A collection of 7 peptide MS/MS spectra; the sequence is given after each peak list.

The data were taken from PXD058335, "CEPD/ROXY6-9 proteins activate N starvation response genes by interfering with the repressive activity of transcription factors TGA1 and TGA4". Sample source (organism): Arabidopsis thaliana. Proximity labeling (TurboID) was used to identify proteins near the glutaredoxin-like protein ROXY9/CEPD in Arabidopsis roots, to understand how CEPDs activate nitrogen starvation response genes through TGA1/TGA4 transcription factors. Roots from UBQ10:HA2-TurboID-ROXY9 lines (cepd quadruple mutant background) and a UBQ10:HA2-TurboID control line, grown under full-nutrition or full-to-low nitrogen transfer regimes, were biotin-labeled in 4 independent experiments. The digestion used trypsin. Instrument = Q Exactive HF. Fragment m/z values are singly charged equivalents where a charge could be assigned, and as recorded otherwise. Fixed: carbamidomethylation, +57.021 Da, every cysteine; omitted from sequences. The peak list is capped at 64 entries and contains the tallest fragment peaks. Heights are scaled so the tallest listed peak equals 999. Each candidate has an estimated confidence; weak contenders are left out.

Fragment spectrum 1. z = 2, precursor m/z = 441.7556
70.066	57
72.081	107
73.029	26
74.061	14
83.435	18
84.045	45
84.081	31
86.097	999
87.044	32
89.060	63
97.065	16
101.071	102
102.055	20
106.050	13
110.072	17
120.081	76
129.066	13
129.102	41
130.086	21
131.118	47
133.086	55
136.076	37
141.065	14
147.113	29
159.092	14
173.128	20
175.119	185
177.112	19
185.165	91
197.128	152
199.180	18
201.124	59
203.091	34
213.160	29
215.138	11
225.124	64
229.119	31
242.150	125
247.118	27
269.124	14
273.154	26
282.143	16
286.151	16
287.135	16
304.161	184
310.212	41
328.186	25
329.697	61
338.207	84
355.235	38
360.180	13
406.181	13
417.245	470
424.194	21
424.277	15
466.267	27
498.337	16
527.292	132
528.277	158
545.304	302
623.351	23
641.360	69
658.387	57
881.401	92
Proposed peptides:
* [Gln->pyro-Glu]-QLLQLER (secure)
Formula: C39H67N11O12
Matched intensity: 72%
Fragment assignments:
70.066	57	?
72.081	107	?
73.029	26	?
74.061	14	?
83.435	18	?
84.045	45	a1
84.081	31	?
86.097	999	imm L/I
87.044	32	?
89.060	63	?
97.065	16	?
101.071	102	imm Q
102.055	20	imm E
106.050	13	?
110.072	17	?
120.081	76	?
129.066	13	?
129.102	41	?
130.086	21	?
131.118	47	?
133.086	55	?
136.076	37	?
141.065	14	?
147.113	29	?
159.092	14	?
173.128	20	?
175.119	185	y1
177.112	19	?
185.165	91	?
197.128	152	a2
199.180	18	?
201.124	59	?
203.091	34	?
213.160	29	?
215.138	11	?
225.124	64	b2
229.119	31	?
242.150	125	int. LQ
247.118	27	?
269.124	14	?
273.154	26	y4^2
282.143	16	?
286.151	16	y2-H2O
287.135	16	y2-NH3
304.161	184	y2
310.212	41	a3
328.186	25	?
329.697	61	y5^2
338.207	84	b3
355.235	38	int. LLQ
360.180	13	?
406.181	13	?
417.245	470	y3
424.194	21	?
424.277	15	?
466.267	27	b4
498.337	16	?
527.292	132	y4-H2O
528.277	158	y4-NH3
545.304	302	y4
623.351	23	?
641.360	69	y5-NH3
658.387	57	y5
881.401	92	?

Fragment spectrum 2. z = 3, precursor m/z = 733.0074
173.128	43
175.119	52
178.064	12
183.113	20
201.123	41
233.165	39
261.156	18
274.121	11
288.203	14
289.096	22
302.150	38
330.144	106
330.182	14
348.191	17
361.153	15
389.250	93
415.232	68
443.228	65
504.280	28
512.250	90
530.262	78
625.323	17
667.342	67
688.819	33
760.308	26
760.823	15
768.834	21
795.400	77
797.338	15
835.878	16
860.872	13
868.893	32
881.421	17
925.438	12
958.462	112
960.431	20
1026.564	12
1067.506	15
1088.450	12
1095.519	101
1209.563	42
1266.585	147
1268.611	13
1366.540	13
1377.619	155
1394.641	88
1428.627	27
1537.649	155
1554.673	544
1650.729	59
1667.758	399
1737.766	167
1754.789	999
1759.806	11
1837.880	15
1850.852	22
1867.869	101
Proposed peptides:
* [Gln->pyro-Glu]-QAFLSLCQGNHYQYDTLR (secure)
Formula: C97H141N27O30S
Matched intensity: 93%
Fragment assignments:
173.128	43	int. LS-CO
175.119	52	y1
178.064	12	?
183.113	20	int. LS-H2O
201.123	41	int. LS
233.165	39	?
261.156	18	?
274.121	11	int. LC
288.203	14	y2
289.096	22	int. CQ
302.150	38	a3
330.144	106	b3
330.182	14	int. FLS-H2O
348.191	17	int. FLS
361.153	15	int. SLC
389.250	93	y3
415.232	68	a4
443.228	65	b4
504.280	28	y4
512.250	90	b5-H2O
530.262	78	b5
625.323	17	?
667.342	67	y5
688.819	33	y11-H2O^2
760.308	26	?
760.823	15	?
768.834	21	y12-H2O^2
795.400	77	y6
797.338	15	?
835.878	16	?
860.872	13	?
868.893	32	y14-H2O^2
881.421	17	?
925.438	12	y15-H2O^2
958.462	112	y7
960.431	20	?
1026.564	12	?
1067.506	15	?
1088.450	12	?
1095.519	101	y8
1209.563	42	y9
1266.585	147	y10
1268.611	13	?
1366.540	13	?
1377.619	155	y11-NH3
1394.641	88	y11
1428.627	27	?
1537.649	155	y12-NH3
1554.673	544	y12
1650.729	59	y13-NH3
1667.758	399	y13
1737.766	167	y14-NH3
1754.789	999	y14
1759.806	11	?
1837.880	15	?
1850.852	22	y15-NH3
1867.869	101	y15

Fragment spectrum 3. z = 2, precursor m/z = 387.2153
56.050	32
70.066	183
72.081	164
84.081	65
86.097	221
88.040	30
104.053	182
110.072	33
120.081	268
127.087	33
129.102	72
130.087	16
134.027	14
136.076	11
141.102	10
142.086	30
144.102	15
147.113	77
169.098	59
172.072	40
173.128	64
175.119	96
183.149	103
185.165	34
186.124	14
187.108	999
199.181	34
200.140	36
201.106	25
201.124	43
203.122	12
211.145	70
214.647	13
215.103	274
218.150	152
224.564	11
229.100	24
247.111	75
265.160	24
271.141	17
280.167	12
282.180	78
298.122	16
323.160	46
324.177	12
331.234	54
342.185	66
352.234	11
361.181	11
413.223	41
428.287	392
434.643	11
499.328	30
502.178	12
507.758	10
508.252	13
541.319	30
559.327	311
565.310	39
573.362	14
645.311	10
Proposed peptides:
* DVMPLAK (secure)
Formula: C34H60N8O10S
Matched intensity: 76%
Fragment assignments:
56.050	32	?
70.066	183	imm P
72.081	164	imm V
84.081	65	imm K-NH3
86.097	221	imm L/I
88.040	30	a1
104.053	182	imm M
110.072	33	?
120.081	268	?
127.087	33	?
129.102	72	y1-H2O
130.087	16	y1-NH3
134.027	14	?
136.076	11	?
141.102	10	?
142.086	30	?
144.102	15	?
147.113	77	y1
169.098	59	?
172.072	40	?
173.128	64	?
175.119	96	?
183.149	103	int. PL-CO
185.165	34	?
186.124	14	?
187.108	999	a2
199.181	34	?
200.140	36	y2-H2O
201.106	25	int. MP-CO
201.124	43	y2-NH3
203.122	12	?
211.145	70	int. PL
214.647	13	y4^2
215.103	274	b2
218.150	152	y2
224.564	11	?
229.100	24	int. MP
247.111	75	?
265.160	24	?
271.141	17	?
280.167	12	y5^2
282.180	78	int. PLA
298.122	16	?
323.160	46	?
324.177	12	?
331.234	54	y3
342.185	66	int. MPL
352.234	11	?
361.181	11	?
413.223	41	int. MPLA
428.287	392	y4
434.643	11	?
499.328	30	?
502.178	12	?
507.758	10	?
508.252	13	?
541.319	30	?
559.327	311	y5
565.310	39	?
573.362	14	?
645.311	10	?

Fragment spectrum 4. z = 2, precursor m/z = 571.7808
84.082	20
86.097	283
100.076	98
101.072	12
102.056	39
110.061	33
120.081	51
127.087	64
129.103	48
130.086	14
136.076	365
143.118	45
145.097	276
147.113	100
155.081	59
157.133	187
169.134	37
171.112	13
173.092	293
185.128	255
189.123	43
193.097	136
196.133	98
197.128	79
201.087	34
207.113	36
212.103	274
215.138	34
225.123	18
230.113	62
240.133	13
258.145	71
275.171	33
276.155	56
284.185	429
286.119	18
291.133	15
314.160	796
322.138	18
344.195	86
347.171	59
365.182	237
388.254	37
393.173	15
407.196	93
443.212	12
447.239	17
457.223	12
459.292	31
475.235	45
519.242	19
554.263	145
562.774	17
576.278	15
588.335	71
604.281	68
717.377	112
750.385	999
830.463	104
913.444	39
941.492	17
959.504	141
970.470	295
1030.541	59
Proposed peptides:
* ATGYPVFMEK (secure)
Formula: C53H79N11O15S
Matched intensity: 54%
Species: Arabidopsis thaliana
Fragment assignments:
84.082	20	imm K-NH3
86.097	283	?
100.076	98	?
101.072	12	?
102.056	39	imm E
110.061	33	?
120.081	51	imm F
127.087	64	?
129.103	48	y1-H2O
130.086	14	y1-NH3
136.076	365	imm Y
143.118	45	?
145.097	276	a2
147.113	100	y1
155.081	59	b2-H2O
157.133	187	?
169.134	37	int. PV-CO
171.112	13	?
173.092	293	b2
185.128	255	?
189.123	43	?
193.097	136	?
196.133	98	?
197.128	79	int. PV
201.087	34	?
207.113	36	?
212.103	274	b3-H2O
215.138	34	?
225.123	18	?
230.113	62	b3
240.133	13	?
258.145	71	y2-H2O
275.171	33	?
276.155	56	y2
284.185	429	?
286.119	18	?
291.133	15	?
314.160	796	?
322.138	18	int. TGY
344.195	86	int. PVF
347.171	59	?
365.182	237	a4
388.254	37	?
393.173	15	b4
407.196	93	y3
443.212	12	?
447.239	17	?
457.223	12	y7^2
459.292	31	?
475.235	45	int. PVFM
519.242	19	?
554.263	145	y4
562.774	17	precursor-H2O^2
576.278	15	?
588.335	71	?
604.281	68	int. PVFME
717.377	112	?
750.385	999	y6
830.463	104	?
913.444	39	y7
941.492	17	?
959.504	141	?
970.470	295	y8
1030.541	59	?

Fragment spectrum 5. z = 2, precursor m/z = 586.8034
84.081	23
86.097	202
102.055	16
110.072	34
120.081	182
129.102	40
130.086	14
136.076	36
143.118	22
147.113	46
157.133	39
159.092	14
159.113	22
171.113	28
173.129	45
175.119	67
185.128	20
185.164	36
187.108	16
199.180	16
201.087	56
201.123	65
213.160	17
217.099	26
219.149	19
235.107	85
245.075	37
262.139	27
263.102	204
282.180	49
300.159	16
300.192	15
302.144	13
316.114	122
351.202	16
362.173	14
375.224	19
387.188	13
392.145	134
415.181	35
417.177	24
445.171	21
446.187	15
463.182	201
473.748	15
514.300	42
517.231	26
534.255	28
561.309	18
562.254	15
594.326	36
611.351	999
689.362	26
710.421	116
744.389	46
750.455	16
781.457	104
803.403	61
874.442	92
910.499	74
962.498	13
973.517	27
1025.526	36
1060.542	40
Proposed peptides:
* FDEAVPPLER (secure)
Formula: C53H81N13O17
Matched intensity: 72%
Species: Arabidopsis thaliana
Fragment assignments:
84.081	23	?
86.097	202	imm L/I
102.055	16	imm E
110.072	34	?
120.081	182	imm F
129.102	40	?
130.086	14	?
136.076	36	?
143.118	22	int. AV-CO
147.113	46	?
157.133	39	?
159.092	14	?
159.113	22	?
171.113	28	int. AV
173.129	45	?
175.119	67	y1
185.128	20	?
185.164	36	?
187.108	16	?
199.180	16	?
201.087	56	int. EA
201.123	65	?
213.160	17	?
217.099	26	?
219.149	19	?
235.107	85	a2
245.075	37	int. DE
262.139	27	?
263.102	204	b2
282.180	49	?
300.159	16	?
300.192	15	?
302.144	13	?
316.114	122	int. DEA
351.202	16	?
362.173	14	?
375.224	19	?
387.188	13	?
392.145	134	b3
415.181	35	int. DEAV
417.177	24	?
445.171	21	b4-H2O
446.187	15	?
463.182	201	b4
473.748	15	?
514.300	42	y4
517.231	26	?
534.255	28	a5
561.309	18	?
562.254	15	b5
594.326	36	y5-NH3
611.351	999	y5
689.362	26	?
710.421	116	y6
744.389	46	?
750.455	16	?
781.457	104	y7
803.403	61	?
874.442	92	?
910.499	74	y8
962.498	13	?
973.517	27	?
1025.526	36	y9
1060.542	40	?

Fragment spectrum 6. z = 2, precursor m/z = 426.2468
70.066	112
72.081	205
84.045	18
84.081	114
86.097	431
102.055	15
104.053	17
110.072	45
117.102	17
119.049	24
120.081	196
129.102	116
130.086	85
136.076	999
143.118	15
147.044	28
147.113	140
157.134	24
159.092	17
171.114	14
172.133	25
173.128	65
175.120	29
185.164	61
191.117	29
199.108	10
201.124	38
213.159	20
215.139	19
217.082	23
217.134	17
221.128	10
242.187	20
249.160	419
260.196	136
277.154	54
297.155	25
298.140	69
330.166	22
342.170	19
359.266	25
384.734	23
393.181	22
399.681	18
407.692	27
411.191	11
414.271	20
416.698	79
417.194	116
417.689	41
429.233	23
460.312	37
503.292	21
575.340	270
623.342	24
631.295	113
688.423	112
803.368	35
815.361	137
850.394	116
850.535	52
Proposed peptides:
* YLDTVLK (secure)
Formula: C40H66N8O12
Matched intensity: 67%
Species: Arabidopsis thaliana
Fragment assignments:
70.066	112	?
72.081	205	imm V
84.045	18	?
84.081	114	imm K-NH3
86.097	431	imm L/I
102.055	15	?
104.053	17	?
110.072	45	?
117.102	17	?
119.049	24	?
120.081	196	?
129.102	116	y1-H2O
130.086	85	y1-NH3
136.076	999	imm Y
143.118	15	?
147.044	28	?
147.113	140	y1
157.134	24	?
159.092	17	?
171.114	14	?
172.133	25	?
173.128	65	int. TV-CO
175.120	29	?
185.164	61	int. VL-CO
191.117	29	?
199.108	10	?
201.124	38	int. TV
213.159	20	int. VL
215.139	19	?
217.082	23	int. DT
217.134	17	?
221.128	10	?
242.187	20	y2-H2O
249.160	419	a2
260.196	136	y2
277.154	54	b2
297.155	25	?
298.140	69	?
330.166	22	int. LDT
342.170	19	?
359.266	25	y3
384.734	23	?
393.181	22	?
399.681	18	?
407.692	27	?
411.191	11	?
414.271	20	?
416.698	79	?
417.194	116	?
417.689	41	?
429.233	23	int. LDTV
460.312	37	y4
503.292	21	?
575.340	270	y5
623.342	24	?
631.295	113	?
688.423	112	y6
803.368	35	?
815.361	137	?
850.394	116	?
850.535	52	?

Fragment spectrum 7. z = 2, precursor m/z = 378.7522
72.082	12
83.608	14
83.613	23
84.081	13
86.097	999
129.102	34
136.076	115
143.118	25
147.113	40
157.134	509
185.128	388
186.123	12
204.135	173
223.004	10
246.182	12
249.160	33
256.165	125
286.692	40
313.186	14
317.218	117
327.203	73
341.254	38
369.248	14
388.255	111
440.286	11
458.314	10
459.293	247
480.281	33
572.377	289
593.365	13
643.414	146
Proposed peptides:
* LAIAAIGK (secure)
Formula: C35H65N9O9
Matched intensity: 92%
Fragment assignments:
72.082	12	?
83.608	14	?
83.613	23	?
84.081	13	imm K-NH3
86.097	999	imm L/I
129.102	34	y1-H2O
136.076	115	?
143.118	25	?
147.113	40	y1
157.134	509	a2
185.128	388	b2
186.123	12	y2-H2O
204.135	173	y2
223.004	10	?
246.182	12	?
249.160	33	?
256.165	125	int. AIA
286.692	40	y6^2
313.186	14	int. AAIG
317.218	117	y3
327.203	73	int. AIAA
341.254	38	a4
369.248	14	b4
388.255	111	y4
440.286	11	b5
458.314	10	?
459.293	247	y5
480.281	33	?
572.377	289	y6
593.365	13	?
643.414	146	y7